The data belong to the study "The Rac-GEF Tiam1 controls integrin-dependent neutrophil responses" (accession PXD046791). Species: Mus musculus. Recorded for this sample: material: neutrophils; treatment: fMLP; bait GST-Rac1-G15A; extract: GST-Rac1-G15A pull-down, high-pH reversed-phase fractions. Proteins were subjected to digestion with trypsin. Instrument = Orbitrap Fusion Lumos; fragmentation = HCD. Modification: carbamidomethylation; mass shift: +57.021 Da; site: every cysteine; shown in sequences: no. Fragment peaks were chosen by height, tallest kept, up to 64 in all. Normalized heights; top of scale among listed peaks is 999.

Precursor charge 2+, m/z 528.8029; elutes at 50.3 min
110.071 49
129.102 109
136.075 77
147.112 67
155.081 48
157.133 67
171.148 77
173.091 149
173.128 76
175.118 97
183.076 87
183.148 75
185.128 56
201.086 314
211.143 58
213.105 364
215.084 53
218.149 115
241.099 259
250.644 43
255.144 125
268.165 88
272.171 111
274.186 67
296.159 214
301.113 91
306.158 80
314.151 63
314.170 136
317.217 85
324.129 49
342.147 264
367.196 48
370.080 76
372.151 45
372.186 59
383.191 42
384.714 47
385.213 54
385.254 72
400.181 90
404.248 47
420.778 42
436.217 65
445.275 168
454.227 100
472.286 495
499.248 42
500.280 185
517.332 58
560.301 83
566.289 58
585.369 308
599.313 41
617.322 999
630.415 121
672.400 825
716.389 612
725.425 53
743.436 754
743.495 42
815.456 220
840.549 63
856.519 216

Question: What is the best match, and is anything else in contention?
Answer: Q(deam)ALASISLPR (secure, 99%)

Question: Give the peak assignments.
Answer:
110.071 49 ?
129.102 109 ?
136.075 77 ?
147.112 67 ?
155.081 48 ?
157.133 67 int. AL-CO
171.148 77 ?
173.091 149 a2
173.128 76 ?
175.118 97 y1
183.076 87 b2-H2O
183.148 75 int. LP-CO
185.128 56 int. AL
201.086 314 b2
211.143 58 int. LP
213.105 364 ?
215.084 53 ?
218.149 115 ?
241.099 259 ?
250.644 43 ?
255.144 125 y2-NH3
268.165 88 ?
272.171 111 y2
274.186 67 ?
296.159 214 b3-H2O
301.113 91 ?
306.158 80 ?
314.151 63 ?
314.170 136 b3
317.217 85 ?
324.129 49 ?
342.147 264 ?
367.196 48 b4-H2O
370.080 76 ?
372.151 45 ?
372.186 59 ?
383.191 42 ?
384.714 47 ?
385.213 54 ?
385.254 72 y3
400.181 90 ?
404.248 47 ?
420.778 42 ?
436.217 65 ?
445.275 168 ?
454.227 100 b5-H2O
472.286 495 y4
499.248 42 ?
500.280 185 ?
517.332 58 ?
560.301 83 ?
566.289 58 ?
585.369 308 y5
599.313 41 ?
617.322 999 ?
630.415 121 ?
672.400 825 y6
716.389 612 ?
725.425 53 y7-H2O
743.436 754 y7
743.495 42 ?
815.456 220 ?
840.549 63 ?
856.519 216 y8

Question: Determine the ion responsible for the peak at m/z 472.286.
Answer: m/z: 472.286 | Ion: y4 | Description: the last 4 residues (SLPR), charge 1+

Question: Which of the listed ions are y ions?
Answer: y1, y2, y3, y4, y5, y6, y7 and y8.

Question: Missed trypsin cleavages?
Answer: No missed cleavages.